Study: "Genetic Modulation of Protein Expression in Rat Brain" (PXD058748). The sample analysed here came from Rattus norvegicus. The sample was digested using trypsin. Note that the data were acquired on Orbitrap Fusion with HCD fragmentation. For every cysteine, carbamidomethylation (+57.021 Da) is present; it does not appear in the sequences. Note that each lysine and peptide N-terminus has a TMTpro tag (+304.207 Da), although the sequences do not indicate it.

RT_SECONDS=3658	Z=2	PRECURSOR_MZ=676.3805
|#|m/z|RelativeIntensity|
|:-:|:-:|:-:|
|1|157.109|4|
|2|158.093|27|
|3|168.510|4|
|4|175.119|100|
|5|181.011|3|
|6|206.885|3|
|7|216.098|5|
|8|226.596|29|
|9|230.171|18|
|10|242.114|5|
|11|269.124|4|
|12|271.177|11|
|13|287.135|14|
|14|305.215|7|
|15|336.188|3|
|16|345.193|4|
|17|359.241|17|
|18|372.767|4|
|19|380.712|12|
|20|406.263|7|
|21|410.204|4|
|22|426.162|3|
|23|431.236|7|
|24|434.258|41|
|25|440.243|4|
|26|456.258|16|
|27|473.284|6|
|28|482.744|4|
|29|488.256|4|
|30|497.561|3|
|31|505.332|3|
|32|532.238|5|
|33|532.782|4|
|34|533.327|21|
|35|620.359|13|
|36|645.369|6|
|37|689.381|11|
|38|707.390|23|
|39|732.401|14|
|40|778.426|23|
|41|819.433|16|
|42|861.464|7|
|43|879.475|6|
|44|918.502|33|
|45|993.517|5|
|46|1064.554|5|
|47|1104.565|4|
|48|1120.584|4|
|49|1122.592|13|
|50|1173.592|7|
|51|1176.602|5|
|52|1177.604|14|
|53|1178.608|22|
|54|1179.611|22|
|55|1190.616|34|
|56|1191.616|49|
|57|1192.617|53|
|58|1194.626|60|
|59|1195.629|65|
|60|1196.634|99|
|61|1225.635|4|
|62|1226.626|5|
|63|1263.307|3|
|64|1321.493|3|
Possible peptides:
  EVSSATNALR 99%
Taxon: Rattus norvegicus
Peak assignments:
m/z 157.109: y1-H2O
m/z 158.093: y1-NH3
m/z 175.119: y1
m/z 269.124: internal ATN-H2O
m/z 271.177: y2-NH3
m/z 287.135: internal ATN
m/z 305.215: cleaved tag
m/z 359.241: y3
m/z 406.263: a1
m/z 434.258: b1
m/z 456.258: y4-NH3
m/z 473.284: y4
m/z 505.332: a2
m/z 533.327: b2
m/z 620.359: b3
m/z 645.369: y6
m/z 689.381: b4-H2O
m/z 707.390: b4
m/z 732.401: y7
m/z 778.426: b5
m/z 819.433: y8
m/z 861.464: b6-H2O
m/z 879.475: b6
m/z 918.502: y9
m/z 993.517: b7
m/z 1064.554: b8